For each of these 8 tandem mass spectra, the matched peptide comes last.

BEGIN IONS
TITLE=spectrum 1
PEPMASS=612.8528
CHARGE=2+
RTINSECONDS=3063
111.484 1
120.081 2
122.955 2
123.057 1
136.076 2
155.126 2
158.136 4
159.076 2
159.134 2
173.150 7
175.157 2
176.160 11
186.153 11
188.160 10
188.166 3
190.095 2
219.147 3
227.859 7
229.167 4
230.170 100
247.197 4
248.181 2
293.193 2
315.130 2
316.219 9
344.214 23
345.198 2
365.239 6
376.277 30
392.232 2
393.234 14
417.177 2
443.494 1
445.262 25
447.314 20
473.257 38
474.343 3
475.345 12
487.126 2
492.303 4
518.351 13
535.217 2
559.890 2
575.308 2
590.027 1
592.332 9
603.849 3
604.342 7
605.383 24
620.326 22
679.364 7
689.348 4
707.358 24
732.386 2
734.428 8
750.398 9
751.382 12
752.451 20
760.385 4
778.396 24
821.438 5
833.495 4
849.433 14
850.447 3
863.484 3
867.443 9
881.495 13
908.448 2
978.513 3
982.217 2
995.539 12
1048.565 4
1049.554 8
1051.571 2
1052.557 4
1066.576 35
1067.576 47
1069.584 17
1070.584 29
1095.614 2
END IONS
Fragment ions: 120.081 = F immonium, 159.076 = int(SA), 230.170 = intact tag, 316.219 = a1+, 344.214 = b1+, 376.277 = y1+, 445.262 = a2+, 447.314 = y2+, 473.257 = b2+, 518.351 = y3+, 592.332 = a3+, 603.849 = precursor-H2O++, 604.342 = precursor-NH3++, 605.383 = y4+, 620.326 = b3+, 679.364 = a4+, 689.348 = b4-H2O+, 707.358 = b4+, 750.398 = a5+, 752.451 = y5+, 760.385 = b5-H2O+, 778.396 = b5+, 821.438 = a6+, 849.433 = b6+, 863.484 = y6-H2O+, 881.495 = y6+
Best match: (tmt)-NEFSAAK(tmt)
Match probability: 0.99
Monoisotopic mass: 1223.6916 Da | Precursor mass error: -0.4 ppm | Intensity explained: 57%

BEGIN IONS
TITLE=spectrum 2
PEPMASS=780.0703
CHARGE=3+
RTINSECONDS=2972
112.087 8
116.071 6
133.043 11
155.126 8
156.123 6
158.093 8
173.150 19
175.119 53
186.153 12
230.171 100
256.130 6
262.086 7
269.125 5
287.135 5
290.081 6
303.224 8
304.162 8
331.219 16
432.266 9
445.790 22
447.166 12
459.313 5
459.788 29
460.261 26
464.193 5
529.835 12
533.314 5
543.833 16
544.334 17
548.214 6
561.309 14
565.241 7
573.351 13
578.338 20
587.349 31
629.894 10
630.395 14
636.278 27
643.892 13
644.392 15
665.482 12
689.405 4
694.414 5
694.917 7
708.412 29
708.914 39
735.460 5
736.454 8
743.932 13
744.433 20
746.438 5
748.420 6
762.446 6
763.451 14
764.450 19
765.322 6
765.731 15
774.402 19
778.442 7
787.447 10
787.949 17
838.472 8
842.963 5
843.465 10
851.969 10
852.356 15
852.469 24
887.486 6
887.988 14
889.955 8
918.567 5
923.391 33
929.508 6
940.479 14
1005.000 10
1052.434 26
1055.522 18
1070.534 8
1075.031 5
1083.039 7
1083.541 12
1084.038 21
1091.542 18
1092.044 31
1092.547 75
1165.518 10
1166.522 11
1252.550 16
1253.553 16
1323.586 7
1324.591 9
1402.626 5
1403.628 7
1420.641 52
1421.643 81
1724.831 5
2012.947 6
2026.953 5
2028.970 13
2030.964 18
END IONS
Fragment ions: 112.087 = R-NH3 immonium, 133.043 = C(cam) immonium, 158.093 = y1-NH3+, 175.119 = y1+, 230.171 = intact tag, 256.130 = int(PAS), 262.086 = int(TC(cam)), 287.135 = y2-NH3+, 290.081 = int(C(cam)E), 303.224 = a1+, 304.162 = y2+, 331.219 = b1+, 432.266 = a2+, 447.166 = y3-NH3+, 459.313 = int(TK(tmt)), 459.788 = b4++, 460.261 = b2+, 464.193 = y3+, 533.314 = a3+, 543.833 = b6++, 544.334 = b6++ iso1, 548.214 = y4-NH3+, 561.309 = b3+, 565.241 = y4+, 578.338 = b7-H2O++, 587.349 = b7++, 636.278 = y5+, 643.892 = b8++, 644.392 = b8++ iso1, 708.412 = b9++, 708.914 = b9++ iso1, 743.932 = b10++, 744.433 = b10++ iso1, 765.322 = y6+, 774.402 = precursor-NH3+++, 778.442 = b11-H2O++, 787.447 = b11++, 787.949 = b11++ iso1, 842.963 = b12-H2O++, 843.465 = b12-H2O++ iso1, 851.969 = b12++, 852.356 = y7+, 887.486 = b13++, 918.567 = b4+, 923.391 = y8+, 1052.434 = y9+, 1165.518 = y10+, 1166.522 = y10+ iso1, 1252.550 = y11+, 1253.553 = y11+ iso1, 1323.586 = y12+, 1324.591 = y12+ iso1, 1402.626 = y13-H2O+, 1403.628 = y13-H2O+ iso1, 1420.641 = y13+, 1421.643 = y13+ iso1
Best match: (tmt)-TETK(tmt)PASIEASEATC(cam)ER
Match probability: 0.99
Monoisotopic mass: 2337.1888 Da | Precursor mass error: +0.1 ppm | Intensity explained: 64%

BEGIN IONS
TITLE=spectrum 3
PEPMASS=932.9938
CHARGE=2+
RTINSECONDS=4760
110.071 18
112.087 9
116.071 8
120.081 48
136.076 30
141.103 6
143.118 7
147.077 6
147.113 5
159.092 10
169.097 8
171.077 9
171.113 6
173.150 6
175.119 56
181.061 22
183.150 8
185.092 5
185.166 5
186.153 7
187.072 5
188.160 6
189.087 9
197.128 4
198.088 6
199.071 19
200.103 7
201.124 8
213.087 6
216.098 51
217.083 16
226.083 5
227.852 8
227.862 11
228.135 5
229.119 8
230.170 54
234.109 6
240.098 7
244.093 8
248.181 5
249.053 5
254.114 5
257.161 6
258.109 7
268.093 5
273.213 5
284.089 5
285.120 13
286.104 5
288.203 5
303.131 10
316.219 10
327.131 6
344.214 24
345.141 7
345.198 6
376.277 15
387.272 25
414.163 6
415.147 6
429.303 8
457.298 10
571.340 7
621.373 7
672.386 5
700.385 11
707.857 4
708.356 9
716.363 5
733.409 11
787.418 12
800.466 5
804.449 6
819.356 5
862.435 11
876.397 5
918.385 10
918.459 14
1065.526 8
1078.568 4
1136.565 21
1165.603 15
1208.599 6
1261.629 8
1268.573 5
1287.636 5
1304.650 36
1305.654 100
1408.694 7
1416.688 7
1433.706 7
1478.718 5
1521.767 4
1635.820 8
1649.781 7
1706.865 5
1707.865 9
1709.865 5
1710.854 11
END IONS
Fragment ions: 112.087 = R-NH3 immonium, 120.081 = F immonium, 175.119 = y1+, 228.135 = int(AVG), 230.170 = intact tag, 244.093 = int(GAD), 257.161 = y2-NH3+, 316.219 = a1+, 344.214 = b1+, 387.272 = y3+, 429.303 = a2+, 457.298 = b2+, 571.340 = b3+, 672.386 = a4+, 700.385 = b4+, 787.418 = b5+, 800.466 = y8+, 918.459 = b6+, 1065.526 = b7+, 1078.568 = y10+, 1136.565 = b8+, 1165.603 = y11+, 1408.694 = y13+, 1478.718 = b12+, 1521.767 = y14+
Best match: (tmt)-NLNESMFAVGADIVR
Match probability: 0.99
Monoisotopic mass: 1863.9716 Da | Precursor mass error: +0.8 ppm | Intensity explained: 34%

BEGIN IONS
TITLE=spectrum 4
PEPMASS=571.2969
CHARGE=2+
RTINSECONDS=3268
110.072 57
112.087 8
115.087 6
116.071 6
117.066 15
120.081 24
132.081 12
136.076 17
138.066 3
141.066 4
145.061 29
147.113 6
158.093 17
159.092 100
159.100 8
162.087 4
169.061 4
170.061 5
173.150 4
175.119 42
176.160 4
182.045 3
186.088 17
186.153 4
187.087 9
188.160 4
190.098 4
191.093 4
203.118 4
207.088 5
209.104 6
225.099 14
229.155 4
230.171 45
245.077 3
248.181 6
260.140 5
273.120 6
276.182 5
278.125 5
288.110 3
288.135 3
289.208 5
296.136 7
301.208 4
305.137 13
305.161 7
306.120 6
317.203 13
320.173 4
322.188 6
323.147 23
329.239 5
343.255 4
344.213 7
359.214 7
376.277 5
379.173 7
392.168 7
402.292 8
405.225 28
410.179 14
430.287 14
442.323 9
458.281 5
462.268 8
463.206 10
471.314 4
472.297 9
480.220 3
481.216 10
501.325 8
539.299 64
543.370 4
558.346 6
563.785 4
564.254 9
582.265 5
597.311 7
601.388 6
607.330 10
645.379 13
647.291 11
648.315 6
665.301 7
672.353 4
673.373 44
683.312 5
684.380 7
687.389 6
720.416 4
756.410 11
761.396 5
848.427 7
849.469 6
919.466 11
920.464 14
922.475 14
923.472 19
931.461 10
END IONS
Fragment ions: 112.087 = R-NH3 immonium, 120.081 = F immonium, 158.093 = y1-NH3+, 175.119 = y1+, 230.171 = intact tag, 289.208 = a1+, 305.161 = y2-NH3+, 317.203 = b1+, 322.188 = y2+, 402.292 = a2+, 405.225 = y3-CH4SO+, 430.287 = b2+, 501.325 = b3+, 539.299 = precursor-CH4SO++, 558.346 = b4+, 645.379 = a5+, 648.315 = y6-CH4SO+, 673.373 = b5+, 756.410 = b6-CH4SO+, 761.396 = y7-CH4SO+
Best match: (tmt)-SIAGDM(ox)FR
Match probability: 0.99
Monoisotopic mass: 1140.5800 Da | Precursor mass error: -0.7 ppm | Intensity explained: 33%

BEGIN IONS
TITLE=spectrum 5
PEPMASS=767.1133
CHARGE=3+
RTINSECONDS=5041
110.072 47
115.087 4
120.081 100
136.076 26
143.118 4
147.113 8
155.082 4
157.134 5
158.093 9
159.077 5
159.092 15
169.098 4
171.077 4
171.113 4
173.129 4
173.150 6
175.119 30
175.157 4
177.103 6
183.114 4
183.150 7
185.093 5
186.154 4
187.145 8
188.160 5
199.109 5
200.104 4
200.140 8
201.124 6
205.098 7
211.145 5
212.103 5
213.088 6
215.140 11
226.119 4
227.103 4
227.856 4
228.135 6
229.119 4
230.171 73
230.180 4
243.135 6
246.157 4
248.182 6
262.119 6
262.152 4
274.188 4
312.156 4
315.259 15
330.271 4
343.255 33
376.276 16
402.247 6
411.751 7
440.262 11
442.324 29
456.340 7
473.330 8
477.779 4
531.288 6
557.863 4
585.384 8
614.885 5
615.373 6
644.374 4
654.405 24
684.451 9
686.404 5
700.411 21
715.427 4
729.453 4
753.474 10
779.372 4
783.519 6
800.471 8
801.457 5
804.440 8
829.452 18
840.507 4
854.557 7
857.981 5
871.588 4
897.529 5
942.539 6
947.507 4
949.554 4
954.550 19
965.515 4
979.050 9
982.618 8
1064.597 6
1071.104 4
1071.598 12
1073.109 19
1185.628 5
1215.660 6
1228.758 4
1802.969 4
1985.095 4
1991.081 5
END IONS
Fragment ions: 158.093 = y1-NH3+, 175.119 = y1+, 230.171 = intact tag, 274.188 = y2+, 315.259 = a1+, 343.255 = b1+, 402.247 = y3+, 456.340 = b2+, 531.288 = y4+, 557.863 = y7++, 585.384 = b3+, 614.885 = y8++, 644.374 = y5+, 700.411 = b4+, 800.471 = y11++, 801.457 = a5+, 829.452 = b5+, 857.981 = y12++, 942.539 = b6+, 949.554 = b12++, 979.050 = y14++, 1185.628 = b8+, 1228.758 = y8+
Best match: (tmt)-LLEDEIENLK(tmt)LEQVR
Match probability: 0.99
Monoisotopic mass: 2298.3201 Da | Precursor mass error: -0.9 ppm | Intensity explained: 30%

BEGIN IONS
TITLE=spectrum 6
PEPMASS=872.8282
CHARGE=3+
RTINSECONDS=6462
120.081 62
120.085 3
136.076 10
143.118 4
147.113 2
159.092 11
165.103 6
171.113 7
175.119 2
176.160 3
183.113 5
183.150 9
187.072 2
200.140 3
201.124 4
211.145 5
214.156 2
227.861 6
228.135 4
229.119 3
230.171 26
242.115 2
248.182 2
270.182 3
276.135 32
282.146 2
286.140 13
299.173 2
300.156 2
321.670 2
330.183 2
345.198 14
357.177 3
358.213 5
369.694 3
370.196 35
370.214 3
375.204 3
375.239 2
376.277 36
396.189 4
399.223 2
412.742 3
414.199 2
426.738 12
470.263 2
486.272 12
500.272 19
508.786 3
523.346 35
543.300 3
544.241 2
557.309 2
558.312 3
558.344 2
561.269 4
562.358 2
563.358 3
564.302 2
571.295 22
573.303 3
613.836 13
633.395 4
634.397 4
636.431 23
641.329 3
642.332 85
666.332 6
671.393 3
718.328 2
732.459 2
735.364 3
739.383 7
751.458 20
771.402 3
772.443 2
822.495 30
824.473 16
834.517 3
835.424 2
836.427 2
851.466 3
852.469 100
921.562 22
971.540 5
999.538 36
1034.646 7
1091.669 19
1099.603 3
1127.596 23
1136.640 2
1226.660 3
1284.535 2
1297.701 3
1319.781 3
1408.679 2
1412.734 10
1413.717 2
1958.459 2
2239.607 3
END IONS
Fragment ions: 120.081 = F immonium, 143.118 = int(VA-CO), 171.113 = int(VA), 183.150 = int(PI-CO), 187.072 = int(AD), 200.140 = int(QV-CO), 201.124 = int(DI-CO), 211.145 = int(PI), 228.135 = int(QV), 229.119 = int(DI), 230.171 = intact tag, 270.182 = int(GIV), 276.135 = int(FQ), 286.140 = int(VAD), 299.173 = int(QVA), 300.156 = int(ADI), 345.198 = b1+, 357.177 = int(ADIG), 358.213 = int(PIF), 375.204 = int(FQV), 376.277 = y1+, 399.223 = int(VADI), 414.199 = int(QVAD), 486.272 = int(PIFQ), 523.346 = y2+, 543.300 = a3+, 571.295 = b3+, 636.431 = y3+, 642.332 = b4+, 739.383 = b5+, 751.458 = y4+, 822.495 = y5+, 824.473 = a6+, 852.469 = b6+, 921.562 = y6+, 971.540 = a7+, 999.538 = b7+, 1034.646 = y7+, 1091.669 = y8+, 1099.603 = a8+, 1127.596 = b8+, 1136.640 = y19++, 1226.660 = b9+, 1297.701 = b10+, 1319.781 = y10+, 1412.734 = b11+
Best match: (tmt)-DPEAPIFQVADIGIVADLFK(tmt)
Match probability: 0.99
Monoisotopic mass: 2615.4616 Da | Precursor mass error: +0.4 ppm | Intensity explained: 76%

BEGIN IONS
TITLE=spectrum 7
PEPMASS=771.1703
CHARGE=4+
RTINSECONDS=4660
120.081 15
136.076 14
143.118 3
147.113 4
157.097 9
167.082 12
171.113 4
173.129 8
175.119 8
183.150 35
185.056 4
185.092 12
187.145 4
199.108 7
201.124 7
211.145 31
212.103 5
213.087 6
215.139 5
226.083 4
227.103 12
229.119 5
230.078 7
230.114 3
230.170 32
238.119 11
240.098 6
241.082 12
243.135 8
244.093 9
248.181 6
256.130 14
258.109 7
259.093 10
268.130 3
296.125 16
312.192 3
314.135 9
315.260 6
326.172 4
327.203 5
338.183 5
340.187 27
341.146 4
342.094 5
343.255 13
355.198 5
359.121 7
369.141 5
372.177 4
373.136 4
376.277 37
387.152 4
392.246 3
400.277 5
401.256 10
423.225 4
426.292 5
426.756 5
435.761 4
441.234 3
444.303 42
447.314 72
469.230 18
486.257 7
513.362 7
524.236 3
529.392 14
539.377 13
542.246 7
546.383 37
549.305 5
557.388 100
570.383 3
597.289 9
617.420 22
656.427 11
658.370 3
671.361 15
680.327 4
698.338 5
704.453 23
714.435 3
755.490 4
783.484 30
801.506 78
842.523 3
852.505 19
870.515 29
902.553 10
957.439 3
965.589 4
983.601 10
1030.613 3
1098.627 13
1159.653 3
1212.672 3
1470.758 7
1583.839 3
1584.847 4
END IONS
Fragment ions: 143.118 = int(AV-CO), 157.097 = int(PS-CO), 167.082 = int(PS-H2O), 171.113 = int(AV), 173.129 = int(SI-CO), 183.150 = int(IP-CO), 185.092 = int(PS), 187.145 = int(TI-CO), 199.108 = int(TP), 201.124 = int(SI), 211.145 = int(IP), 212.103 = int(QT-H2O), 215.139 = int(TI), 226.083 = int(NE-H2O), 227.103 = int(PE), 229.119 = int(ID), 230.078 = int(DN), 230.114 = int(QT), 230.170 = intact tag, 238.119 = int(PSA-H2O), 240.098 = int(EQ-H2O), 241.082 = int(EE-H2O), 243.135 = int(EL), 244.093 = int(NE), 256.130 = int(PSA), 258.109 = int(EQ), 259.093 = int(EE), 296.125 = int(PES-H2O), 312.192 = int(TIP), 314.135 = int(PES), 315.260 = a1+, 340.187 = int(IPE), 343.255 = b1+, 355.198 = int(PSAV), 359.121 = int(DNE), 369.141 = int(EEQ-H2O), 372.177 = int(EEL), 373.136 = int(NEE), 376.277 = y1+, 387.152 = int(EEQ), 401.256 = y6++, 426.292 = b2-H2O+, 441.234 = int(TIPE), 444.303 = b2+, 447.314 = y2+, 469.230 = int(EELP), 529.392 = a3+, 539.377 = b3-H2O+, 542.246 = int(PESID), 546.383 = y3+, 557.388 = b3+, 597.289 = int(PLEEQ), 617.420 = y4+, 698.338 = int(PLEEQT), 704.453 = y5+, 755.490 = a5+, 783.484 = b5+, 801.506 = y6+, 842.523 = a6+, 852.505 = b6-H2O+, 870.515 = b6+, 902.553 = y7+, 965.589 = b7-H2O+, 983.601 = b7+, 1030.613 = y8+, 1098.627 = b8+, 1159.653 = y9+, 1212.672 = b9+, 1470.758 = b11+, 1583.839 = b12+, 1584.847 = b12+ iso1
Best match: (tmt)-ITIPESIDNEELPLEEQTPSAVAK(tmt)
Match probability: 0.99
Monoisotopic mass: 3080.6535 Da | Precursor mass error: -0.4 ppm | Intensity explained: 86%

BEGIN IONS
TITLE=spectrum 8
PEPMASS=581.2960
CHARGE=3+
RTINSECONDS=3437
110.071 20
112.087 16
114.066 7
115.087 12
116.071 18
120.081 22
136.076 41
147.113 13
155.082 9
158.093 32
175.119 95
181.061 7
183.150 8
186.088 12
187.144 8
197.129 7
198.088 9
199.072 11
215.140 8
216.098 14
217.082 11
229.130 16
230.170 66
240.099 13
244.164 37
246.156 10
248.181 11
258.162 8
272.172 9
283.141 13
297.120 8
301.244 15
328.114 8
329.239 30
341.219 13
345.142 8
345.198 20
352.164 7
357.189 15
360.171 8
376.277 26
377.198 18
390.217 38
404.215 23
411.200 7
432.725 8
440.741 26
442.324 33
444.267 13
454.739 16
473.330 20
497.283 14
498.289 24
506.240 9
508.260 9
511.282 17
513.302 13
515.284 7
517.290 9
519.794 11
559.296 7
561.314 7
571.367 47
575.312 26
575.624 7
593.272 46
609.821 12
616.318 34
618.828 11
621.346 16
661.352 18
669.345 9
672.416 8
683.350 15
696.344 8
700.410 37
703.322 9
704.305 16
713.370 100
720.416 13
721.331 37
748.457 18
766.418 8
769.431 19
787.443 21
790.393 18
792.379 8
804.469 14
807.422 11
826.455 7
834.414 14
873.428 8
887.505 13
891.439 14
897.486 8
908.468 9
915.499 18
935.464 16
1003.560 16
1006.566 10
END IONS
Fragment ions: 112.087 = R-NH3 immonium, 136.076 = Y immonium, 158.093 = y1-NH3+, 175.119 = y1+, 229.130 = y2-NH3+, 230.170 = intact tag, 246.156 = y2+, 258.162 = b2++, 345.142 = int(QSE), 352.164 = y6-H2O++, 360.171 = y3-NH3+, 377.198 = y3+, 404.215 = b4++, 454.739 = b5++, 498.289 = b2-NH3+, 506.240 = y4+, 511.282 = b6++, 575.312 = b7++, 575.624 = precursor-NH3+++, 593.272 = y5+, 609.821 = b8-H2O++, 618.828 = b8++, 661.352 = b3-NH3+, 683.350 = b9++, 703.322 = y6-H2O+, 704.305 = y6-NH3+, 721.331 = y6+, 790.393 = b4-NH3+, 807.422 = b4+, 834.414 = y7+, 891.439 = b5-NH3+, 908.468 = b5+, 935.464 = y8+
Best match: (tmt)-REYETLQSEMAR
Match probability: 0.99
Monoisotopic mass: 1740.8668 Da | Precursor mass error: -0.3 ppm | Intensity explained: 39%

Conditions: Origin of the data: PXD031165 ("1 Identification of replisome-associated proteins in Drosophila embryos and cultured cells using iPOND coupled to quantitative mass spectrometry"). Species of origin: Drosophila melanogaster. iPOND (isolation of proteins on nascent DNA) coupled to TMT quantitative proteomics was used to identify replication fork-associated proteins in post-MZT Drosophila embryos and cultured S2 cells. EdU pulse-labelled samples were compared with thymidine chase controls across biological replicates multiplexed in one TMT experiment per system. The sample: extract: iPOND streptavidin pull-down of EdU-labelled nascent chromatin; multiplexed conditions: EdU pulse and thymidine chase replicates. Proteins were cut into peptides with trypsin. Note that fragmentation was by HCD.